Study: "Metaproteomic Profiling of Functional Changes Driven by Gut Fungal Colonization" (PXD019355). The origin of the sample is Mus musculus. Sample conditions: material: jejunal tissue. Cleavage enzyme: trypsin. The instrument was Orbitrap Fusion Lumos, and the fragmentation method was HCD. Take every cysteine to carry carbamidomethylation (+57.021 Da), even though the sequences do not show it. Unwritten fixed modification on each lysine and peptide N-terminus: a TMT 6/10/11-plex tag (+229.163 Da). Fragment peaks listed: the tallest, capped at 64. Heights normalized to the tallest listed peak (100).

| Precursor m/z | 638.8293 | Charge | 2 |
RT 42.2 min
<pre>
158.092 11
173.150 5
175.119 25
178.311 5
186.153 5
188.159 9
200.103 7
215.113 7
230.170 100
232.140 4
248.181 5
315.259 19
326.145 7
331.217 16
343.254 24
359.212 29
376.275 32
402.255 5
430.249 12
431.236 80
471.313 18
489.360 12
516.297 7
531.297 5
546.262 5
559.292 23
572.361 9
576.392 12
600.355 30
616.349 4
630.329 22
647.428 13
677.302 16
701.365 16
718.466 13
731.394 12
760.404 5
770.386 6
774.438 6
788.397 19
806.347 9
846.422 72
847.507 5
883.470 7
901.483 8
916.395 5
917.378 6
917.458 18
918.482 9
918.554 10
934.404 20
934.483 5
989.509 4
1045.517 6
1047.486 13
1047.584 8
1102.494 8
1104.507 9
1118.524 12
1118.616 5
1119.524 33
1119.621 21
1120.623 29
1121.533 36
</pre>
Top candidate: LQEMDAQGR - secure
Mods: only the fixed ones
Calculated mass: 1275.6444 Da
Intensity explained: 49%
Backbone bonds with an ion: 8 of 8
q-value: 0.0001
Protein match: Epidermal growth factor receptor kinase substrate 8-like protein 3 (Eps8l3, Q91WL0)
Position in protein: 54-62
Observed mass: 1275.644 Da
Residues whose order the peaks leave open: none
Peaks accounted for: 175.119: y1, 232.140: y2, 431.236: y4, 546.262: y5, 677.302: y6, 806.347: y7, 934.404: y8, 343.254: b1, 471.313: b2, 600.355: b3, 731.394: b4, 846.422: b5, 917.458: b6, 1045.517: b7, 158.092: y1-NH3, 215.113: y2-NH3, 916.395: y8-H2O, 917.378: y8-NH3, 315.259: a1, 572.361: a3, 230.170: tag ion